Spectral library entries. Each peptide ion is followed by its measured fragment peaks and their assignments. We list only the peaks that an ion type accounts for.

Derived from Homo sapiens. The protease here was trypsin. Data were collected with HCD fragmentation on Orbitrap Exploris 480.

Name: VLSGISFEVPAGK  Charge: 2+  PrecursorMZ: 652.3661
120.081  0.53 (immonium F),
129.102  0.58 (y1-H2O),
130.086  0.15 (y1-NH3),
147.113  0.17 (y1),
185.165  0.80 (a2),
204.134  0.13 (y2),
213.160  0.42 (b2),
226.118  0.14 (int. PAG),
372.224  1.00 (y4),
471.289  0.19 (y5),
834.424  0.36 (y8),
932.492  0.27 (b9),
1004.522  0.13 (y10),
1091.570  0.25 (y11)
ID confidence: firm, 99%

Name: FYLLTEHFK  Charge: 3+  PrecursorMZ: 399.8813
120.081  1.00 (immonium F),
129.103  0.03 (y1-H2O),
130.086  0.01 (y1-NH3),
136.076  0.58 (immonium Y),
147.112  0.02 (y1),
199.180  0.12 (int. LL-CO),
227.174  0.02 (int. LL),
249.098  0.02 (int. EH-H2O),
257.140  0.02 (int. HF-CO),
267.108  0.03 (int. EH),
276.169  0.01 (y2-H2O),
277.154  0.04 (y2-NH3),
283.143  0.13 (a2),
285.134  0.04 (int. HF),
294.181  0.05 (y2),
311.140  0.04 (b2),
350.145  0.01 (int. TEH-H2O),
368.155  0.07 (int. TEH),
387.711  0.01 (y6++),
431.239  0.09 (y3),
481.243  0.03 (int. LTEH),
515.221  0.04 (int. TEHF),
542.270  0.01 (y4-H2O),
560.282  0.04 (y4),
661.329  0.17 (y5),
756.406  0.03 (y6-H2O),
774.412  0.14 (y6),
887.494  0.03 (y7)
ID confidence: firm, 99%

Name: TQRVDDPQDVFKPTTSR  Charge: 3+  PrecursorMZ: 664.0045
120.081  0.24 (immonium F),
175.119  0.28 (y1),
341.142  0.14 (int. DPQ),
345.200  0.09 (y6++),
528.239  0.30 (b9++),
561.299  1.00 (y5),
600.308  0.13 (b5),
638.337  0.29 (y11++),
689.395  0.26 (y6),
697.323  0.10 (b6-H2O),
715.336  0.80 (b6),
836.463  0.42 (y7),
1050.556  0.15 (y9),
1055.474  0.39 (b9),
1154.542  0.12 (b10),
1301.613  0.13 (b11)
ID confidence: firm, 99%

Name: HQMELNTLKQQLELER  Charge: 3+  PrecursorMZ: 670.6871
175.119  0.51 (y1),
188.104  0.09 (int. NT-CO),
198.087  0.11 (int. NT-H2O),
216.097  0.17 (int. NT),
249.097  0.22 (b2-NH3),
261.091  0.11 (int. ME),
266.124  0.40 (b2),
417.247  0.16 (y3),
522.298  0.13 (y8++),
526.202  0.16 (b4),
546.287  0.22 (y4),
639.290  0.20 (b5),
659.368  0.40 (y5),
753.333  0.23 (b6),
770.413  0.12 (y6-NH3),
787.429  0.49 (y6),
836.367  0.22 (b7-H2O),
854.378  0.27 (b7),
872.973  0.24 (y14++),
897.474  0.13 (y7-H2O),
898.463  0.23 (y7-NH3),
915.487  1.00 (y7),
928.486  0.20 (y15-NH3++),
949.455  0.12 (b8-H2O),
967.474  0.19 (b8),
1043.585  0.56 (y8),
1205.589  0.12 (b10-H2O),
1206.602  0.19 (b10-NH3),
1257.715  0.09 (y10)
ID confidence: firm, 99%